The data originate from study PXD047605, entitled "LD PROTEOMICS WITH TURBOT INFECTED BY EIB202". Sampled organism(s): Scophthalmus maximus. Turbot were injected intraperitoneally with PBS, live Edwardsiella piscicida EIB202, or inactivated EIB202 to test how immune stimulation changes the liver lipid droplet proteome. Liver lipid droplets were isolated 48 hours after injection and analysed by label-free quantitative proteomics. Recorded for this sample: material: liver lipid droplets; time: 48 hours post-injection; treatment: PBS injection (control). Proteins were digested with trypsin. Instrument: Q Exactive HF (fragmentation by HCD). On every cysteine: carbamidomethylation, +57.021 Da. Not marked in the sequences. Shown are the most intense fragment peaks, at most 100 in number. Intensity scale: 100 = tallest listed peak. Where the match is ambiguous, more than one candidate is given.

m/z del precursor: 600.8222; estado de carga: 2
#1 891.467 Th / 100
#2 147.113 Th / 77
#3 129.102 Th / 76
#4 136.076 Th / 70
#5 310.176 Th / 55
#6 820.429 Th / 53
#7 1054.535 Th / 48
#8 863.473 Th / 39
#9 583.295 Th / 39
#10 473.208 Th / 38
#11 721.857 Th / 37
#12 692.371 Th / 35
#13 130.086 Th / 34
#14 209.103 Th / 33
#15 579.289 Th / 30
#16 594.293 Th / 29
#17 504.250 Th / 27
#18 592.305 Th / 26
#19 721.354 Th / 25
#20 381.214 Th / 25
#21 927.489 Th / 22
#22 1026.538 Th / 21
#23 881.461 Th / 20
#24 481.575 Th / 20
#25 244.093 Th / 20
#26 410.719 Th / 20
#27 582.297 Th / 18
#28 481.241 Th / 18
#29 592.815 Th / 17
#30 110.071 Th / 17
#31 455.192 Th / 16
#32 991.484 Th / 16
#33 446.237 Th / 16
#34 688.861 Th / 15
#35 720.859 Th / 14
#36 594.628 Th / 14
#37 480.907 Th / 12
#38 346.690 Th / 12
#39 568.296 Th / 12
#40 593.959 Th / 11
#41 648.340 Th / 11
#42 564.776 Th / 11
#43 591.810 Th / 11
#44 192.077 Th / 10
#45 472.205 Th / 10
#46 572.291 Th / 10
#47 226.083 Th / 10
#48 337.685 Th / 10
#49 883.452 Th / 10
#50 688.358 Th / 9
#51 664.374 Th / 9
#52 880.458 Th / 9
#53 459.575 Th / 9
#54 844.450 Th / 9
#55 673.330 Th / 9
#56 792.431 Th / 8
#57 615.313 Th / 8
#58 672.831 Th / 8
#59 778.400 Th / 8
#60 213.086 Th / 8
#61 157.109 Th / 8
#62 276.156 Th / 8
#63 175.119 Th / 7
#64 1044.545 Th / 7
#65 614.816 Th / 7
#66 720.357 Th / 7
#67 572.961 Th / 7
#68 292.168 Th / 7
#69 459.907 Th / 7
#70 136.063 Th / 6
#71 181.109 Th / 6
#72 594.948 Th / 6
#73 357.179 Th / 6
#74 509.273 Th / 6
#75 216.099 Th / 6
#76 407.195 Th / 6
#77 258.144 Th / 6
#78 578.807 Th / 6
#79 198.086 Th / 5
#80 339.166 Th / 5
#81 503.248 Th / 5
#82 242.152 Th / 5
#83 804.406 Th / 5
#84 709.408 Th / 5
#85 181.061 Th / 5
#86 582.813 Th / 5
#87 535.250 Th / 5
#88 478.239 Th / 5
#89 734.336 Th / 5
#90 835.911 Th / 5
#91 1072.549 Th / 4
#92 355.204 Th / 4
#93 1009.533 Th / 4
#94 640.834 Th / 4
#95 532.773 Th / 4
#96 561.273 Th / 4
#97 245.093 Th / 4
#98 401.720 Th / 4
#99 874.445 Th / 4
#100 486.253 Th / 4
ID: RYTGTIQAYK (high, 99%)
Modified residues: none
Share of listed intensity explained: 49%
Neutral mass: 1199.630 Da
Order taken from the database: Y2-G4
Peak annotations:
m/z 129.102: y1-H2O
m/z 130.086: y1-NH3
m/z 136.076: imm(Y)
m/z 147.113: y1
m/z 242.152: internal-IQ
m/z 292.168: y2-H2O
m/z 310.176: y2
m/z 337.685: b6-H2O 2+
m/z 346.690: b6 2+
m/z 381.214: y3
m/z 410.719: b7 2+
m/z 446.237: b8 2+
m/z 478.239: b4
m/z 509.273: y4
m/z 561.273: b5-H2O
m/z 579.289: b5
m/z 592.305: parent-NH3 2+
m/z 664.374: a6
m/z 692.371: b6
m/z 792.431: a7
m/z 820.429: b7
m/z 863.473: a8
m/z 874.445: b8-NH3
m/z 891.467: b8
m/z 1026.538: a9
m/z 1044.545: y9
m/z 1054.535: b9